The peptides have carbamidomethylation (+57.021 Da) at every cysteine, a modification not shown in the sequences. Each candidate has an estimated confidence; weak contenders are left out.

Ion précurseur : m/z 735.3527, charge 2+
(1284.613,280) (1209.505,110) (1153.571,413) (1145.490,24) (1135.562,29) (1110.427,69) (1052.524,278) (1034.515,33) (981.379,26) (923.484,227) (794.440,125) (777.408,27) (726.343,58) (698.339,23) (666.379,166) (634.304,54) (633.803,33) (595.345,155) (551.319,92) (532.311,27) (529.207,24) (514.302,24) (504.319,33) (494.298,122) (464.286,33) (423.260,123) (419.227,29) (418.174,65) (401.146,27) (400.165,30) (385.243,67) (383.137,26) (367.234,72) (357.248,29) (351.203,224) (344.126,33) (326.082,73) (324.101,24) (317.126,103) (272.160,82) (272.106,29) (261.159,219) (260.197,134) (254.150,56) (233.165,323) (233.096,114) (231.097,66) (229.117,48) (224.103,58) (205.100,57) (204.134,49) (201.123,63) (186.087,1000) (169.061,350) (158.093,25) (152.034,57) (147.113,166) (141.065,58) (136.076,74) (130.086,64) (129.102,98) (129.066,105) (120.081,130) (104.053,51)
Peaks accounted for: 147.113 y1 +K | 260.197 y2 +L | 423.260 y3 +Y | 494.298 y4 +A | 595.345 y5 +T | 666.379 y6 +A | 794.440 y7 +Q | 923.484 y8 +E | 1052.524 y9 +E | 1153.571 y10 +T | 1284.613 y11 +M | 186.087 b2 +GQ | 317.126 b3 +M | 418.174 b4 +T | 129.102 y1-H2O | 130.086 y1-NH3 | 777.408 y7-NH3 | 1034.515 y9-H2O | 1135.562 y10-H2O | 633.803 y11-H2O 2+ | 169.061 b2-NH3 | 400.165 b4-H2O | 401.146 b4-NH3 | 529.207 b5-H2O | 158.093 a2 | 726.343 precursor-H2O 2+ | 205.100 internal-MT-CO | 231.097 internal-TE | 233.096 internal-MT | 104.053 immonium M | 136.076 immonium Y
Best candidate: GQMTEEQATAYLK
Match probability: 0.99
Modifications: none
Chemical formula: C62H100N16O23S
Share of listed intensity explained: 66%
Backbone bonds with an ion: 11 of 12
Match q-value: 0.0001
From protein: NADPH--cytochrome P450 reductase (PSYICH_LOCUS1634, A0A9P0CGC0)
Position in protein: 672-684
Residues the ladder does not order: G1-Q2

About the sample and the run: Taxon: Psylliodes chrysocephalus. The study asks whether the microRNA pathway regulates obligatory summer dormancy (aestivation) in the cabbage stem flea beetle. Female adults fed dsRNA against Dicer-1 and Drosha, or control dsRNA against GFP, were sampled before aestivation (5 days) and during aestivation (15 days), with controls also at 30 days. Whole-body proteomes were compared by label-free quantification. Digestion: trypsin. The spectra come from Q Exactive, and fragmentation was by HCD.